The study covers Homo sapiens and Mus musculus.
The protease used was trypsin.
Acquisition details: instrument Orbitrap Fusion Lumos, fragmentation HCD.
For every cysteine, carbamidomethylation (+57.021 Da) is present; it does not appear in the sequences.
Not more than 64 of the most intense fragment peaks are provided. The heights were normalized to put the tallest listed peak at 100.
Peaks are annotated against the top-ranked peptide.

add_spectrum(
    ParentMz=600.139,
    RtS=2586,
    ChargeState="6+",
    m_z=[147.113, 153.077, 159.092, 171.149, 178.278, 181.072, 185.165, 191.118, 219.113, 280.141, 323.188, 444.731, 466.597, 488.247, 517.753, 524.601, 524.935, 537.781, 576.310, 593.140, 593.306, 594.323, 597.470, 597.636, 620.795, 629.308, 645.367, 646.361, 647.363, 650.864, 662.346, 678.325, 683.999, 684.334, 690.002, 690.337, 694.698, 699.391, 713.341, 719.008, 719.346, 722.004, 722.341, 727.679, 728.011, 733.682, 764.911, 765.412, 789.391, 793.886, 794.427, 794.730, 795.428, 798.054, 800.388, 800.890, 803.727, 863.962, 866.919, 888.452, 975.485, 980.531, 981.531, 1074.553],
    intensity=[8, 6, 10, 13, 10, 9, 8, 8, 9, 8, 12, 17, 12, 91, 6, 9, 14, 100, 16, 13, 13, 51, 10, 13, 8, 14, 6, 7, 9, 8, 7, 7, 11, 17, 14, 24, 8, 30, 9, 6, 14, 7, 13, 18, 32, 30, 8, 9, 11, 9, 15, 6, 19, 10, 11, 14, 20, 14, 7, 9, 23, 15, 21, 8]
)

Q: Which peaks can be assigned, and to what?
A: 147.113 is y1, 645.367 is y5, 323.188 is y5++, 888.452 is y8, 444.731 is y8++, 975.485 is y9, 488.247 is y9++, 1074.553 is y10, 537.781 is y10++, 594.323 is y11++, 650.864 is y12++, 699.391 is y13++, 466.597 is y13+++, 764.911 is y14++, 863.962 is y16++, 576.310 is y16+++, 694.698 is y19+++, 181.072 is b1, 280.141 is b2, 629.308 is b11++, 722.341 is b12++, 866.919 is b15++, 690.002 is b18+++, 733.682 is b19+++, 803.727 is b21+++, 620.795 is b11-NH3++, 713.341 is b12-H2O++, 153.077 is a1, 191.118 is internal AF-CO, 219.113 is internal AF, 159.092 is immonium W, 690.337 is b18+++ iso1, 765.412 is y14++ iso1

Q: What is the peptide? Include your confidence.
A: (carb)-HVLEGHDRGVNWAAFHPTMPLIVSGADDRQVK (90%)

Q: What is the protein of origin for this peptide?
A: Coatomer subunit alpha (COPA, P53621, Homo sapiens), residues 199 to 230 (shared; other genes: 1).

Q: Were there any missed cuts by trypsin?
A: After R8 and R29; 2 in total.